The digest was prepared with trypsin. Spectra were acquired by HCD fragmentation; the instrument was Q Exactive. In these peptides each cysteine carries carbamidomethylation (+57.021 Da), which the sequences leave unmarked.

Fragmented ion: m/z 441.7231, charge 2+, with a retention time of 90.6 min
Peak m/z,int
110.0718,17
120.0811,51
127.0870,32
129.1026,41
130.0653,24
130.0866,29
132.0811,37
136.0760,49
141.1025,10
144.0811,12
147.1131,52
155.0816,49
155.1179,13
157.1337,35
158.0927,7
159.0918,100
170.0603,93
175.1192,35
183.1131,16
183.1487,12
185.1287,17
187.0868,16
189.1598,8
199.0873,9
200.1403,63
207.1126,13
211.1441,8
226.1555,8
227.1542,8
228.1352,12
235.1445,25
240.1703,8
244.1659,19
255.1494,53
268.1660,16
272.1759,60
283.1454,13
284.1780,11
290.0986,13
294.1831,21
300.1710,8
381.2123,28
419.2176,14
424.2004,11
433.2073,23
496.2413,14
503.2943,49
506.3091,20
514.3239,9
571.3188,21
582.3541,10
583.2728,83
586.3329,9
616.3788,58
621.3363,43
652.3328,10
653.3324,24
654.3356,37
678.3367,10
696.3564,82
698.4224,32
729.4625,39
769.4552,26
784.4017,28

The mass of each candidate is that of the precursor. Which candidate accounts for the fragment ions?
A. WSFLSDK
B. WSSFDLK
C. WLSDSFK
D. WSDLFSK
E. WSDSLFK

Pick C, WLSDSFK. Count the b and y ions that match: 2 for A, 2 for B, 7 for C, 3 for D and 3 for E.

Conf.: almost certain
Fragment annotation:
mz,ion
120.0811,imm. F
129.1026,y1-H2O
130.0866,y1-NH3
147.1131,y1
159.0918,imm. W
272.1759,a2
290.0986,internal SDS
294.1831,y2
300.1710,b2
381.2123,y3
433.2073,parent-NH3^2
496.2413,y4
583.2728,y5
696.3564,y6